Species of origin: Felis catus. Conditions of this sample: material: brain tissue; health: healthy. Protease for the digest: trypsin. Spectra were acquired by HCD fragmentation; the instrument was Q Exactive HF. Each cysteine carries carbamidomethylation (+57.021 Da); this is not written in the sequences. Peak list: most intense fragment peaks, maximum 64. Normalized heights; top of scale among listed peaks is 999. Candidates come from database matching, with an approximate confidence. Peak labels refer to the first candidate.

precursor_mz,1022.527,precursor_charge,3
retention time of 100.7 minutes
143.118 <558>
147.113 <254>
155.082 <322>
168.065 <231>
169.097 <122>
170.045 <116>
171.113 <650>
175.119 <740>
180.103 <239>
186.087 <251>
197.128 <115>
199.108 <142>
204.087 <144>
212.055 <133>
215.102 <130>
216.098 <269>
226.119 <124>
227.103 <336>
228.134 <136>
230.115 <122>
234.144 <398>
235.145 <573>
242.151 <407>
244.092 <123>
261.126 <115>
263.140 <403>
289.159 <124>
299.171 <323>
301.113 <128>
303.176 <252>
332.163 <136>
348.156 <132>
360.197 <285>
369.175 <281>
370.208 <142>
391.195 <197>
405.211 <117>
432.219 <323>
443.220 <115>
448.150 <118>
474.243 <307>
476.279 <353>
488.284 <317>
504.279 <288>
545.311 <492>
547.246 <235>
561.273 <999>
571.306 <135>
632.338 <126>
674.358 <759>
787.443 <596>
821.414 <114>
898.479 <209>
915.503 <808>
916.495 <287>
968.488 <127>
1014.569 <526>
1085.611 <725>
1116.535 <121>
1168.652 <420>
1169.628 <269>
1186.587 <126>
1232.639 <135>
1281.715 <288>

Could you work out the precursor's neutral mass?
Applying (m/z − 1.00728) × 3 yields 3064.559 Da.

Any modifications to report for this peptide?
Yes. Modification entry: oxidation on M17 and oxidation on M19.

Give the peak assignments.
143.118 [int. VA-CO] | 171.113 [int. VA] | 175.119 [y1] | 186.087 [int. QG] | 216.098 [int. TN] | 228.134 [int. NI] | 235.145 [a2] | 242.151 [int. IQ] | 261.126 [int. M(+15.99)L] | 263.140 [b2] | 289.159 [y2] | 299.171 [int. GIQ] | 301.113 [int. NDA] | 332.163 [int. AM(+15.99)L] | 360.197 [y3] | 370.208 [int. AGIQ] | 391.195 [b4] | 448.150 [int. NDAM(+15.99)] | 474.243 [y4] | 504.279 [b5] | 561.273 [y5] | 632.338 [b6] | 674.358 [y6] | 787.443 [y7] | 898.479 [y8-NH3] | 915.503 [y8] | 1014.569 [y9] | 1085.611 [y10] | 1232.639 [y11]

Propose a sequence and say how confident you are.
YVAGIQAQGGTNINDAM(+15.99)LM(+15.99)AVQLLSNANR (0.99)

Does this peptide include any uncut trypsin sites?
No site was missed.